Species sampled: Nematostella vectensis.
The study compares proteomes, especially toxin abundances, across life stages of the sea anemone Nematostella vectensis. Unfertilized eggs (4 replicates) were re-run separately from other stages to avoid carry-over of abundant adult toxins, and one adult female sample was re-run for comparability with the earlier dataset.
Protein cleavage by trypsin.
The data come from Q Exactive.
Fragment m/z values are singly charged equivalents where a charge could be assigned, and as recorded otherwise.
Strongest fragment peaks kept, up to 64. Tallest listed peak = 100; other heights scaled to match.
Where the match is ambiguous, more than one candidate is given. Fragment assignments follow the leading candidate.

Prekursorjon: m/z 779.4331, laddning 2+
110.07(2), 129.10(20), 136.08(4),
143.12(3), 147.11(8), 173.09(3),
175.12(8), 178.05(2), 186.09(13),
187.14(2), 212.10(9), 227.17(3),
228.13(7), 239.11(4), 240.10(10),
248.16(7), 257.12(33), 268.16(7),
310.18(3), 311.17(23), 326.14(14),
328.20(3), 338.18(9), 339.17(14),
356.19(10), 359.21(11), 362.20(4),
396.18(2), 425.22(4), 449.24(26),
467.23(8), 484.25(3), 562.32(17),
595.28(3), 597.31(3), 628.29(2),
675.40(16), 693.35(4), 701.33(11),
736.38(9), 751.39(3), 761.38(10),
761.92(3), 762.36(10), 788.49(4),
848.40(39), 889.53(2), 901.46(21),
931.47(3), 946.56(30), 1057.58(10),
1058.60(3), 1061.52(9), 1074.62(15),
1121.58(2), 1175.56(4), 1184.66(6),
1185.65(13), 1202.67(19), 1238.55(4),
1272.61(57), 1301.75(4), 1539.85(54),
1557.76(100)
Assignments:
ion	m/z
y1-H2O	129.10
y1	147.11
b2	186.09
int(GAV)	228.13
b3-H2O	239.11
b3-NH3	240.10
y2	248.16
b3	257.12
a4	328.20
b4-H2O	338.18
b4-NH3	339.17
b4	356.19
y3	362.20
y4	449.24
b5-NH3	467.23
b5	484.25
y5	562.32
b6-NH3	595.28
y6	675.40
y7	788.49
y8	889.53
y9	946.56
y10-NH3	1057.58
y10	1074.62
y11-H2O	1184.66
y11-NH3	1185.65
y11	1202.67
y12	1301.75
Candidate: QGAVQQGTLLLSNTK
Reliability: 0.99
PTMs: none
Calculated mass: 1556.8522 Da
Mass error: -0.4 ppm
Matched intensity: 41%
Bond coverage: 13 of 14
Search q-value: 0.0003
Organism: Nematostella vectensis
Neutral mass: 1556.852 Da
Residues the ladder does not order: Q1-G2